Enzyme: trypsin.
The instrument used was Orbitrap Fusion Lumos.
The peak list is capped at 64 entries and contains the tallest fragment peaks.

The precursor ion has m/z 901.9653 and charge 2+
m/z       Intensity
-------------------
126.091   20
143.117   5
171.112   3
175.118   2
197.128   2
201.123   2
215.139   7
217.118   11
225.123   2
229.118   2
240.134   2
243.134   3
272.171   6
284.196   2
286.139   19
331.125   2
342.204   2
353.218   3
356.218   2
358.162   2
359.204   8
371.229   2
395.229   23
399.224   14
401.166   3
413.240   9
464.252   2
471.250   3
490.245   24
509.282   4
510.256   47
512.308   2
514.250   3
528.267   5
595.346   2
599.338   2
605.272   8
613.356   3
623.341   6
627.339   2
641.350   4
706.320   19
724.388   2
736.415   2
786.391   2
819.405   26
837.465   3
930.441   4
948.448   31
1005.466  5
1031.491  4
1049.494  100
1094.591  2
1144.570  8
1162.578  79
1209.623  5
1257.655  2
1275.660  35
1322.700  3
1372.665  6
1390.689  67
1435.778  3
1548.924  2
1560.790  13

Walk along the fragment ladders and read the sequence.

At charge 2+, a precursor m/z of 901.9653 gives a neutral mass of 1801.916 Da.

Starting from water plus a proton (19.018), the y series reads from the C-terminus:
y1 175.118: +156.100 = R
y2 272.171: +97.053 = P
y3 359.204: +87.033 = S
y4 490.245: +131.041 = M
y5 605.272: +115.027 = D
y6 706.320: +101.048 = T
y7 819.405: +113.085 = L/I
y8 948.448: +129.043 = E
y9 1049.494: +101.046 = T
y10 1162.578: +113.084 = L/I
y11 1275.660: +113.082 = L/I
y12 1390.689: +115.029 = D
y? 1560.790: +170.101 = a gap, perhaps A + V, or G + L/I
From the last y ion to the whole peptide (MH+): 242.13 = a gap, perhaps E + L/I, or K + N

With a proton (1.007) as the starting point, the b ladder from the N-terminus reads:
b2 243.134: +242.127 = a gap, perhaps E + L/I, or K + N
b? 413.240: +170.106 = a gap, perhaps A + V, or G + L/I
b? 528.267: +115.027 = D
b? 641.350: +113.083 = L/I

Putting the steps together: {242.127}{170.106}DLLTELTDMSPR. This is not a full sequence. Leu and Ile weigh the same, so both are written L.

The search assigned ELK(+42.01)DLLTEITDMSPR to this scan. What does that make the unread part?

242.127: EL, 242.127 by calculation
170.106: K(+42.01), 170.106 by calculation
Calculated mass 1801.913 Da; observed 1801.916 Da.

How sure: 0.90
What each peak is:
y1	175.118
y2	272.171
y3	359.204
y4	490.245
y5	605.272
y6	706.320
y7	819.405
y8	948.448
y9	1049.494
y10	1162.578
y11	1275.660
y12	1390.689
y13	1560.790
b2	243.134
b3	413.240
b4	528.267
b5	641.350
y8-H2O	930.441
y9-H2O	1031.491
y10-H2O	1144.570
y11-H2O	1257.655
b2-H2O	225.123
b3-H2O	395.229
b4-H2O	510.256
b5-H2O	623.341
b7-H2O	837.465
a2	215.139
a5	613.356
internal DL-CO	201.123
internal DL	229.118
internal LK(+42.01)	284.196
internal K(+42.01)D	286.139
internal DLL	342.204
internal LK(+42.01)D	399.224
internal LK(+42.01)DL	512.308
Imm-K(ac)-NH3	126.091
Imm-K(ac)	143.117